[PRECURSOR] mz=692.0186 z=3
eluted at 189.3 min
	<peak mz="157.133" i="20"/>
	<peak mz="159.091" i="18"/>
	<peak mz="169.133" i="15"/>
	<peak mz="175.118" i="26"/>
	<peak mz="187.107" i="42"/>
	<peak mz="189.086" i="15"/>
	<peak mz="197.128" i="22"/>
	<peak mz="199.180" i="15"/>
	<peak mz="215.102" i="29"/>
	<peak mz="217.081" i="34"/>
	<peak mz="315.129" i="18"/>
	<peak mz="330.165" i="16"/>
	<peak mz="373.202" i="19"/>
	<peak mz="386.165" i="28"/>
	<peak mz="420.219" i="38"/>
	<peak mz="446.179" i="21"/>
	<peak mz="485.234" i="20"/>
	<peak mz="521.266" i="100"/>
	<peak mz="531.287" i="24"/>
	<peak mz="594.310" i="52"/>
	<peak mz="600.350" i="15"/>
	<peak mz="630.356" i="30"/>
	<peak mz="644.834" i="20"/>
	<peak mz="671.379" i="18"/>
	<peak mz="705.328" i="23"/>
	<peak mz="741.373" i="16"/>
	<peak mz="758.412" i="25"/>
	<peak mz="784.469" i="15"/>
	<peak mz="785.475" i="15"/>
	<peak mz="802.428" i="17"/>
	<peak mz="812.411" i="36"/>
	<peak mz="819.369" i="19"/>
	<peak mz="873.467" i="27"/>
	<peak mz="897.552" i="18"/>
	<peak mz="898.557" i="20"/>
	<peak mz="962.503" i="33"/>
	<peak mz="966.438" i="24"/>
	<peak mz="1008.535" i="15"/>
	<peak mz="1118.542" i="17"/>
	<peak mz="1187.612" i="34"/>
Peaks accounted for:
* 159.09 = Imm-W
* 175.12 = y1+
* 189.09 = a2+
* 217.08 = b2+
* 330.17 = b3+
* 531.29 = y4+
* 594.31 = y10++
* 630.36 = y5+
* 644.83 = y11++
* 758.41 = y6+
* 962.50 = y8+
* 1187.61 = y10+
Proposed sequence: SELWAAQTPQGFQVDQLR (99%)
Modifications: none | Error: +2.9 ppm | Cleavages seen: 9 of 17 | Measured neutral mass: 2073.034 Da | Order taken from the database: S1-E2, W4-Q7, P9-Q10, G11-F12, D15-L17

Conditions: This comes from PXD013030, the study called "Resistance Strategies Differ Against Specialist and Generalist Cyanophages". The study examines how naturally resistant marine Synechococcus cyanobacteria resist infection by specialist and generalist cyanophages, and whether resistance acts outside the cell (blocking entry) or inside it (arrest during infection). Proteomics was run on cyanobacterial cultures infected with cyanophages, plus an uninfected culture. The sample: organism: Synechococcus; treatment: cyanophage infection. Peptides were generated by digestion with trypsin. Fragmentation by HCD; spectra measured on Q Exactive.